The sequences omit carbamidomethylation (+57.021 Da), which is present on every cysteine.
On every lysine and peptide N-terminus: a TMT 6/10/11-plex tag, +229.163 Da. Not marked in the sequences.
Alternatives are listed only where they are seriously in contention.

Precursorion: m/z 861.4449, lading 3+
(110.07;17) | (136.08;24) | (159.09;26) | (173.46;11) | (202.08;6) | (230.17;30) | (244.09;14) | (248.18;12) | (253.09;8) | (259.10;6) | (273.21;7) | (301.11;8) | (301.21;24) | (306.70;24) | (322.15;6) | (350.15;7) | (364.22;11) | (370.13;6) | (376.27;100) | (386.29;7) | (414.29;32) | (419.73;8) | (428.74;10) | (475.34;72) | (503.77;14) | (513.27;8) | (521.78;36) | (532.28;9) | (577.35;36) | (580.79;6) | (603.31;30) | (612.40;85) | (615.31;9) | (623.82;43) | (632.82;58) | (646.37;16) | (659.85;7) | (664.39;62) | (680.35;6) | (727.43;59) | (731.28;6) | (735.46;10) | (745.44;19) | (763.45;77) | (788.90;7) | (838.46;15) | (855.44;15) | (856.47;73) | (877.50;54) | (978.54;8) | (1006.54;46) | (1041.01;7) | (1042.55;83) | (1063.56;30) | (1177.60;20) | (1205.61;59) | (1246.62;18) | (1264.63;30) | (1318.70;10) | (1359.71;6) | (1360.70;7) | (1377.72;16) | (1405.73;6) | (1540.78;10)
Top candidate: AIYSVNEGNSLYWEDHVK (99%)
Modifications: only the fixed ones | Formula: C112[13C]8H178N26[15N]2O35 | Theoretical neutral mass: 2581.3218 Da | Precursor mass error: -3.5 ppm | Backbone bonds with an ion: 17 of 17 | From protein: Fructose-1,6-bisphosphatase (CTHT_0042460, G0SAJ0) | Taxon: Chaetomium thermophilum
Explained peaks:
(110.07;17) (imm(H)) | (136.08;24) (imm(Y)) | (159.09;26) (imm(W)) | (173.46;11) (?) | (202.08;6) (int NS) | (230.17;30) (tag ion) | (244.09;14) (int NE) | (248.18;12) (?) | (253.09;8) (int DH) | (259.10;6) (int GNS) | (273.21;7) (a1) | (301.11;8) (int NEG) | (301.21;24) (b1) | (306.70;24) (y3++) | (322.15;6) (int YW-CO) | (350.15;7) (int YW) | (364.22;11) (y4++) | (370.13;6) (?) | (376.27;100) (y1) | (386.29;7) (a2) | (414.29;32) (b2) | (419.73;8) (y5-H2O++) | (428.74;10) (y5++) | (475.34;72) (y2) | (503.77;14) (?) | (513.27;8) (y6-NH3++) | (521.78;36) (y6++) | (532.28;9) (?) | (577.35;36) (b3) | (580.79;6) (?) | (603.31;30) (y7++) | (612.40;85) (y3) | (615.31;9) (?) | (623.82;43) (?) | (632.82;58) (?) | (646.37;16) (b4-H2O) | (659.85;7) (y8++) | (664.39;62) (b4) | (680.35;6) (?) | (727.43;59) (y4) | (731.28;6) (?) | (735.46;10) (a5) | (745.44;19) (b5-H2O) | (763.45;77) (b5) | (788.90;7) (y11++) | (838.46;15) (y5-H2O) | (855.44;15) (parent-H2O+++) | (856.47;73) (y5) | (877.50;54) (b6) | (978.54;8) (a7) | (1006.54;46) (b7) | (1041.01;7) (?) | (1042.55;83) (y6) | (1063.56;30) (b8) | (1177.60;20) (b9) | (1205.61;59) (y7) | (1246.62;18) (b10-H2O) | (1264.63;30) (b10) | (1318.70;10) (y8) | (1359.71;6) (b11-H2O) | (1360.70;7) (b11-NH3) | (1377.72;16) (b11) | (1405.73;6) (y9) | (1540.78;10) (b12)

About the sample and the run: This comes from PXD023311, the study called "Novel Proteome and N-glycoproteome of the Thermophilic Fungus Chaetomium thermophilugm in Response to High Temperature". Organism of origin: Thermochaetoides thermophila. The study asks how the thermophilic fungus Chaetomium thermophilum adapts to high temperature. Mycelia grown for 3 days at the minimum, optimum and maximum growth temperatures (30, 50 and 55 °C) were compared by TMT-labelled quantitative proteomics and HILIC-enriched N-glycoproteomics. Experimental condition: strain: CGMCC 3.17990; material: mycelium; medium: CCM medium; time: 3 days growth; temperature: 30, 50 and 55 °C mixed in one TMT set; fraction: 16. Proteins were cut into peptides with trypsin. Tandem mass spectra were obtained on Q Exactive Plus by means of HCD fragmentation.